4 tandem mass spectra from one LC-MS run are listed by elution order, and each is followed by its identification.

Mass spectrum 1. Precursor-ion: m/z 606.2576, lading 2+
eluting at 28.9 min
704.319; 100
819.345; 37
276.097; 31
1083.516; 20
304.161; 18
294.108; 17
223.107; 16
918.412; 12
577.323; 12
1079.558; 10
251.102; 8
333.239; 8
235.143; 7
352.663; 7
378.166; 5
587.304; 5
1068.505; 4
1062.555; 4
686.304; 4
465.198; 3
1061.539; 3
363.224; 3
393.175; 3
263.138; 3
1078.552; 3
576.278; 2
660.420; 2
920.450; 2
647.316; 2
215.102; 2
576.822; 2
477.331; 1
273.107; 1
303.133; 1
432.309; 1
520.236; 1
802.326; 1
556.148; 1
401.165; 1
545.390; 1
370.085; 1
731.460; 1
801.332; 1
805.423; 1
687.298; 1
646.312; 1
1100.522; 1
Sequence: (+43.01)-SYVDPSTDER
Posterior probability: 99%
Also possible: none in contention
Modified residues: carbamylation on the N-terminus
Monoisotopic mass: 1210.5102 Da
Taxon: Homo sapiens
Neutral mass: 1210.501 Da
Fragment matches:
704.319; 100 = y6
819.345; 37 = y7
276.097; 31 = b2-18
1083.516; 20 = unassigned
304.161; 18 = y2
294.108; 17 = b2
223.107; 16 = unassigned
918.412; 12 = y8
577.323; 12 = unassigned
1079.558; 10 = unassigned
251.102; 8 = unassigned
333.239; 8 = unassigned
235.143; 7 = int. YV-28
352.663; 7 = y6(2+)
378.166; 5 = int. YVD
587.304; 5 = unassigned
1068.505; 4 = unassigned
1062.555; 4 = unassigned
686.304; 4 = y6-18
465.198; 3 = unassigned
1061.539; 3 = unassigned
363.224; 3 = unassigned
393.175; 3 = b3
263.138; 3 = int. YV
1078.552; 3 = unassigned
576.278; 2 = unassigned
660.420; 2 = unassigned
920.450; 2 = unassigned
647.316; 2 = unassigned
215.102; 2 = int. VD
576.822; 2 = unassigned
477.331; 1 = unassigned
273.107; 1 = unassigned
303.133; 1 = unassigned
432.309; 1 = unassigned
520.236; 1 = y4
802.326; 1 = y7-17
556.148; 1 = unassigned
401.165; 1 = int. DPST
545.390; 1 = unassigned
370.085; 1 = unassigned
731.460; 1 = unassigned
801.332; 1 = y7-18
805.423; 1 = unassigned
687.298; 1 = y6-17
646.312; 1 = unassigned
1100.522; 1 = unassigned

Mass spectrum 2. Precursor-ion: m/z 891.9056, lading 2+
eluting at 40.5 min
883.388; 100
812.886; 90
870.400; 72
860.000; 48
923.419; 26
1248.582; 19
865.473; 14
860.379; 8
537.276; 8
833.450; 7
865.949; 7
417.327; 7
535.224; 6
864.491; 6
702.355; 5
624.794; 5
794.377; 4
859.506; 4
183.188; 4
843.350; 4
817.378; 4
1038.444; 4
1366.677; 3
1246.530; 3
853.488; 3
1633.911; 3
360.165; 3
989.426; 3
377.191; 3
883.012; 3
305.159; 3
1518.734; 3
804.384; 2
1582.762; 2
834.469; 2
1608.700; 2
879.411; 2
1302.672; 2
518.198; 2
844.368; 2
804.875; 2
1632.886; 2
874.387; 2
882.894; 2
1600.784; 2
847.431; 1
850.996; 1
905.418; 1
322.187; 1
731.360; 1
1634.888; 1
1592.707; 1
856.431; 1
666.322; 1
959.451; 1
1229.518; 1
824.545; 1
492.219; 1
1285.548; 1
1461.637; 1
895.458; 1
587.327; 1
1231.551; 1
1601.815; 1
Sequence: (+43.01)-DYGRPLDEQESQFR
Posterior probability: 99%
Also possible: none in contention
Modified residues: carbamylation on the N-terminus
Monoisotopic mass: 1781.7969 Da
Taxon: Homo sapiens
Neutral mass: 1781.797 Da
Fragment matches:
883.388; 100 = precursor-17(2+)
812.886; 90 = y13(2+)
870.400; 72 = unassigned
860.000; 48 = unassigned
923.419; 26 = y7
1248.582; 19 = y10
865.473; 14 = unassigned
860.379; 8 = b7
537.276; 8 = y4
833.450; 7 = unassigned
865.949; 7 = unassigned
417.327; 7 = unassigned
535.224; 6 = b4
864.491; 6 = unassigned
702.355; 5 = unassigned
624.794; 5 = y10(2+)
794.377; 4 = y6
859.506; 4 = unassigned
183.188; 4 = unassigned
843.350; 4 = unassigned
817.378; 4 = unassigned
1038.444; 4 = y8
1366.677; 3 = unassigned
1246.530; 3 = b10
853.488; 3 = unassigned
1633.911; 3 = unassigned
360.165; 3 = unassigned
989.426; 3 = b8
377.191; 3 = int. YGR
883.012; 3 = unassigned
305.159; 3 = y2-17
1518.734; 3 = unassigned
804.384; 2 = unassigned
1582.762; 2 = unassigned
834.469; 2 = unassigned
1608.700; 2 = b13
879.411; 2 = unassigned
1302.672; 2 = unassigned
518.198; 2 = b4-17
844.368; 2 = unassigned
804.875; 2 = unassigned
1632.886; 2 = unassigned
874.387; 2 = unassigned
882.894; 2 = precursor-18(2+)
1600.784; 2 = unassigned
847.431; 1 = unassigned
850.996; 1 = unassigned
905.418; 1 = unassigned
322.187; 1 = y2
731.360; 1 = y12(2+)
1634.888; 1 = unassigned
1592.707; 1 = unassigned
856.431; 1 = unassigned
666.322; 1 = y5
959.451; 1 = unassigned
1229.518; 1 = unassigned
824.545; 1 = unassigned
492.219; 1 = unassigned
1285.548; 1 = unassigned
1461.637; 1 = unassigned
895.458; 1 = unassigned
587.327; 1 = unassigned
1231.551; 1 = y10-17
1601.815; 1 = unassigned

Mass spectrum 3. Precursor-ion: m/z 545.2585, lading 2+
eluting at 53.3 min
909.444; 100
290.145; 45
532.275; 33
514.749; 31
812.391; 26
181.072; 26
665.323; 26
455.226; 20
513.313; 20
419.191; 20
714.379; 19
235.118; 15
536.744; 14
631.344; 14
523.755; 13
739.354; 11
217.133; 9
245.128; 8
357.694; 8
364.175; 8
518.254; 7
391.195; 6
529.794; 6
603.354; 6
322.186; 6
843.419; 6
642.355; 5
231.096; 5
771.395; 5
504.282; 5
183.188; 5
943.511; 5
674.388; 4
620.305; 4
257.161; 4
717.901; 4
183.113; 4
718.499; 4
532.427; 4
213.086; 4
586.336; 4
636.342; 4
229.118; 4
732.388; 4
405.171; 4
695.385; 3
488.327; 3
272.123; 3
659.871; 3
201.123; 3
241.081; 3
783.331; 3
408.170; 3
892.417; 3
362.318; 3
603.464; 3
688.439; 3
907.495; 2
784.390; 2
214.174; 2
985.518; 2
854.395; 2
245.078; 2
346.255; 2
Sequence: (+43.01)-HPFFLDDR
Posterior probability: 99%
Also possible: none in contention
Modified residues: carbamylation on the N-terminus
Monoisotopic mass: 1088.5039 Da
Taxon: Homo sapiens
Neutral mass: 1088.502 Da
Fragment matches:
909.444; 100 = y7
290.145; 45 = y2
532.275; 33 = unassigned
514.749; 31 = unassigned
812.391; 26 = y6
181.072; 26 = b1
665.323; 26 = y5
455.226; 20 = y7(2+)
513.313; 20 = unassigned
419.191; 20 = unassigned
714.379; 19 = unassigned
235.118; 15 = unassigned
536.744; 14 = precursor-17(2+)
631.344; 14 = unassigned
523.755; 13 = unassigned
739.354; 11 = unassigned
217.133; 9 = int. PF-28
245.128; 8 = int. PF
357.694; 8 = unassigned
364.175; 8 = unassigned
518.254; 7 = y4
391.195; 6 = unassigned
529.794; 6 = unassigned
603.354; 6 = unassigned
322.186; 6 = unassigned
843.419; 6 = unassigned
642.355; 5 = unassigned
231.096; 5 = unassigned
771.395; 5 = unassigned
504.282; 5 = unassigned
183.188; 5 = unassigned
943.511; 5 = unassigned
674.388; 4 = unassigned
620.305; 4 = int. PFFLD
257.161; 4 = unassigned
717.901; 4 = unassigned
183.113; 4 = unassigned
718.499; 4 = unassigned
532.427; 4 = unassigned
213.086; 4 = unassigned
586.336; 4 = unassigned
636.342; 4 = unassigned
229.118; 4 = int. LD
732.388; 4 = unassigned
405.171; 4 = y3
695.385; 3 = unassigned
488.327; 3 = unassigned
272.123; 3 = unassigned
659.871; 3 = unassigned
201.123; 3 = int. LD-28
241.081; 3 = unassigned
783.331; 3 = unassigned
408.170; 3 = unassigned
892.417; 3 = y7-17
362.318; 3 = unassigned
603.464; 3 = unassigned
688.439; 3 = unassigned
907.495; 2 = unassigned
784.390; 2 = unassigned
214.174; 2 = unassigned
985.518; 2 = unassigned
854.395; 2 = unassigned
245.078; 2 = unassigned
346.255; 2 = unassigned

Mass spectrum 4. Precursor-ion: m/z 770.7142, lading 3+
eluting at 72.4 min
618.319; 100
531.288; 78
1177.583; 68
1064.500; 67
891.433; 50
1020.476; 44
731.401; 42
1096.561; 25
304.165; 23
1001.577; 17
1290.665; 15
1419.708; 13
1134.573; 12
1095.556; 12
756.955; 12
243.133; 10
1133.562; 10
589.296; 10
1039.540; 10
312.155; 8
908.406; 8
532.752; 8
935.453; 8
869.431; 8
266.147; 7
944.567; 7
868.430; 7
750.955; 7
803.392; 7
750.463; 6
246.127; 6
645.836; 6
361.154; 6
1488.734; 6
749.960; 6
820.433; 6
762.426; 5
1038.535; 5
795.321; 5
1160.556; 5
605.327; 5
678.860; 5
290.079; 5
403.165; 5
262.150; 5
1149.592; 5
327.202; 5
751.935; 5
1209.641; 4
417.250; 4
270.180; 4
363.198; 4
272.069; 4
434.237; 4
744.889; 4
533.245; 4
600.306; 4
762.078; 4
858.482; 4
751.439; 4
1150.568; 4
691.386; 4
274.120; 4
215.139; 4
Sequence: (+43.01)-IIGVHQEDELLEC(+57.02)LSPATSR
Posterior probability: 99%
Also possible: none in contention
Modified residues: carbamylation on the N-terminus and carbamidomethylation on C13
Monoisotopic mass: 2309.1322 Da
Taxon: Homo sapiens
Neutral mass: 2309.121 Da
Fragment matches:
618.319; 100 = y6
531.288; 78 = y5
1177.583; 68 = b10
1064.500; 67 = b9
891.433; 50 = y8
1020.476; 44 = y9
731.401; 42 = y7
1096.561; 25 = unassigned
304.165; 23 = unassigned
1001.577; 17 = unassigned
1290.665; 15 = b11
1419.708; 13 = b12
1134.573; 12 = y10 M+1
1095.556; 12 = unassigned
756.955; 12 = unassigned
243.133; 10 = int. EL
1133.562; 10 = y10
589.296; 10 = b10(2+)
1039.540; 10 = unassigned
312.155; 8 = unassigned
908.406; 8 = unassigned
532.752; 8 = b9(2+)
935.453; 8 = b8
869.431; 8 = unassigned
266.147; 7 = y5(2+)
944.567; 7 = unassigned
868.430; 7 = unassigned
750.955; 7 = unassigned
803.392; 7 = unassigned
750.463; 6 = unassigned
246.127; 6 = int. C(+57.02)L-28
645.836; 6 = b11(2+)
361.154; 6 = int. C(+57.02)LS
1488.734; 6 = unassigned
749.960; 6 = unassigned
820.433; 6 = b7
762.426; 5 = unassigned
1038.535; 5 = unassigned
795.321; 5 = unassigned
1160.556; 5 = b10-17
605.327; 5 = unassigned
678.860; 5 = unassigned
290.079; 5 = int. EC(+57.02)
403.165; 5 = int. LEC(+57.02)
262.150; 5 = y2
1149.592; 5 = a10
327.202; 5 = b3
751.935; 5 = unassigned
1209.641; 4 = unassigned
417.250; 4 = unassigned
270.180; 4 = b2
363.198; 4 = y3
272.069; 4 = int. EC(+57.02)-18
434.237; 4 = y4
744.889; 4 = unassigned
533.245; 4 = unassigned
600.306; 4 = y6-18
762.078; 4 = unassigned
858.482; 4 = unassigned
751.439; 4 = unassigned
1150.568; 4 = unassigned
691.386; 4 = b6
274.120; 4 = int. C(+57.02)L
215.139; 4 = int. EL-28

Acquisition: The sample was obtained from Homo sapiens. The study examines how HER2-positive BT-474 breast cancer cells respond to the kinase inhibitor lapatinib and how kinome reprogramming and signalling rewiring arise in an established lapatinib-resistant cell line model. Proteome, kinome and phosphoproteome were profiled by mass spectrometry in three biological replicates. Sample conditions: strain: BT-474; material: cultured breast cancer cells; extract: full proteome, hydrophilic strong anion exchange fractionation; fraction: 17. The protease here was trypsin. Ions fragmented via HCD.